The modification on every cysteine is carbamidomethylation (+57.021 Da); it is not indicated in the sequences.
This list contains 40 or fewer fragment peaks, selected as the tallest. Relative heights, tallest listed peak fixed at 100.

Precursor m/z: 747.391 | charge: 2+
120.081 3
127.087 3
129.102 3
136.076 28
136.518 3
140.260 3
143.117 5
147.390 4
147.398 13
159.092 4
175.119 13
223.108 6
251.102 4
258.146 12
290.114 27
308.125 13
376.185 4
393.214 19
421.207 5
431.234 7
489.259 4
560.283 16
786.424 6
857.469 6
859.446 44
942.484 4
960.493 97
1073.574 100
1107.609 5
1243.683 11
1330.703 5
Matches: {"YSGILTLWEQQR": "firm"}
Molecular formula: C68H104N18O20
Cleavages seen: 9 of 11
Source protein: TATA-binding protein-associated factor 172 (LOC113494733, A0A7E5VKZ2)
Protein positions: 1016-1027
Peak assignments: immonium Y (136.076), immonium W (159.092), y1+ (175.119), a2+ (223.108), b2+ (251.102), int SGI (258.146), b3-H2O+ (290.114), b3+ (308.125), a4+ (393.214), b4+ (421.207), y3+ (431.234), y4+ (560.283), y6+ (859.446), y7-H2O+ (942.484), y7+ (960.493), y8+ (1073.574), y10+ (1243.683), y11+ (1330.703)

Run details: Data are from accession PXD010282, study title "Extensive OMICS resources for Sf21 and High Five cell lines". Organisms in this study: Spodoptera frugiperda and Trichoplusia ni. The sample: strain: High Five; material: cells; extract: tryptic peptides, high pH reversed-phase prefractionated; method: MaxQuant Andromeda peak list, HCD FTMS. The enzyme used for digestion was trypsin. The software merged each recognised isotope cluster into one peak at charge 1.